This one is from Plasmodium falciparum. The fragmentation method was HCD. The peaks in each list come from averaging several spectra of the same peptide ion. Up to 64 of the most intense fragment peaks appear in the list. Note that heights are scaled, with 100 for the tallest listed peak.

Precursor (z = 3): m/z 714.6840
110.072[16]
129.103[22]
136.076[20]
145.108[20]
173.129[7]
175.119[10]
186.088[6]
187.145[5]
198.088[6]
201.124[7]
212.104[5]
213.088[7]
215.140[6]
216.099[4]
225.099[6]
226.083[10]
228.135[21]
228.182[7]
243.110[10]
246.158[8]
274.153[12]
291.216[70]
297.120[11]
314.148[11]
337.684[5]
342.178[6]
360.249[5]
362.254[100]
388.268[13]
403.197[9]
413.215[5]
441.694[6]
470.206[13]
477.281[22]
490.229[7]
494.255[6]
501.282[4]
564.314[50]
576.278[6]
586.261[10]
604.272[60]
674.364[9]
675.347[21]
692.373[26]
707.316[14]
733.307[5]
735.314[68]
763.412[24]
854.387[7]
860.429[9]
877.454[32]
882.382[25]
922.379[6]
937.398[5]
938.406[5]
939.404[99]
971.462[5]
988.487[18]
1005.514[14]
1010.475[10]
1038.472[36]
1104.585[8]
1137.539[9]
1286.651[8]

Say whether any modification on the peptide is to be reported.
Yes. Modification list: an iTRAQ 4-plex tag on the N-terminus and an iTRAQ 4-plex tag on K17.

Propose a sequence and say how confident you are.
[+144.1021]-EESNMFGVVQNAQSDAK[+144.1021] (near certain)

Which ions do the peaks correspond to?
362.25 is y2+ | 939.40 is b7+ | 291.22 is y1+ | 735.31 is b5+ | 604.27 is b4+ | 564.31 is y4+ | 1038.47 is b8+ | 877.45 is y7+ | 692.37 is y5+ | 882.38 is b6+ | 763.41 is y6+ | 477.28 is y3+ | 228.14 is int. VQ | 675.35 is y5-NH3+ | 145.11 is cleaved tag | 988.49 is y8-NH3+ | 1005.51 is y8+ | 707.32 is a5+ | 274.15 is b1+ | 314.15 is int. QNA | 1010.48 is a8+ | 586.26 is b4-H2O+ | 243.11 is int. QN | 674.36 is y5-H2O+ | 403.20 is b2+ | 1137.54 is b9+ | 860.43 is y7-NH3+ | 1104.59 is y9+ | 246.16 is a1+ | 854.39 is a6+ | 490.23 is b3+ | 342.18 is int. VQN | 198.09 is int. QS-H2O | 186.09 is int. NA | 494.26 is y8-H2O++ | 576.28 is a4+ | 922.38 is b7-NH3+ | 337.68 is y5-H2O++ | 413.22 is int. VQNA | 216.10 is int. QS